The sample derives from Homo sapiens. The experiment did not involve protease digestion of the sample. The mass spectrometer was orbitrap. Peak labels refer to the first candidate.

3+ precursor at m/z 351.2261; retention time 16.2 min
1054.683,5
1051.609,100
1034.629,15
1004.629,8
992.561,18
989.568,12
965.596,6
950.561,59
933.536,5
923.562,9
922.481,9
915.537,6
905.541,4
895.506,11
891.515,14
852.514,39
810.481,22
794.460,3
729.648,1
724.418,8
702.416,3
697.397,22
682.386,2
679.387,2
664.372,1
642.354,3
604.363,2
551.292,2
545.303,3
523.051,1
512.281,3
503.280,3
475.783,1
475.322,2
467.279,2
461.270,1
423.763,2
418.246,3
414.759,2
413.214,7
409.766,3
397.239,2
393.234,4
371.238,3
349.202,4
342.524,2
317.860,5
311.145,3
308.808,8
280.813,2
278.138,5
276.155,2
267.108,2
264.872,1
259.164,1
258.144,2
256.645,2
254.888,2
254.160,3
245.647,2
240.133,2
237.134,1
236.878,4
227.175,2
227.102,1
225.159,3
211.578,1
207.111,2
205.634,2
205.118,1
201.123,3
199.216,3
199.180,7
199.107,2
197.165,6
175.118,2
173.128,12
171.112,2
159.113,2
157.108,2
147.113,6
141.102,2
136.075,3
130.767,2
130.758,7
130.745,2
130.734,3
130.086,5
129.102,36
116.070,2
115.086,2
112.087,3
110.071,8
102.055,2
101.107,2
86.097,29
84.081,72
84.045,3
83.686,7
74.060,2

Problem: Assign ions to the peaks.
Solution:
| m/z | ion |
|---|---|
| 74.060 | y1++ |
| 84.045 | immonium E-H2O |
| 84.081 | immonium K-NH3 |
| 86.097 | immonium L/I |
| 101.107 | a1 |
| 102.055 | immonium E |
| 110.071 | immonium H |
| 129.102 | y1-H2O |
| 130.086 | y1-NH3 |
| 147.113 | y1 |
| 207.111 | y3++ |
| 225.159 | b2-NH3 |
| 256.645 | y4++ |
| 258.144 | y2-H2O |
| 276.155 | y2 |
| 349.202 | y6++ |
| 413.214 | y3 |
| 512.281 | y4 |
| 679.387 | y6-H2O |
| 697.397 | y6 |
| 810.481 | y7 |
| 923.562 | y8 |

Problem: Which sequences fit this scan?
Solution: KIIGKVHEK (almost certain, 99%)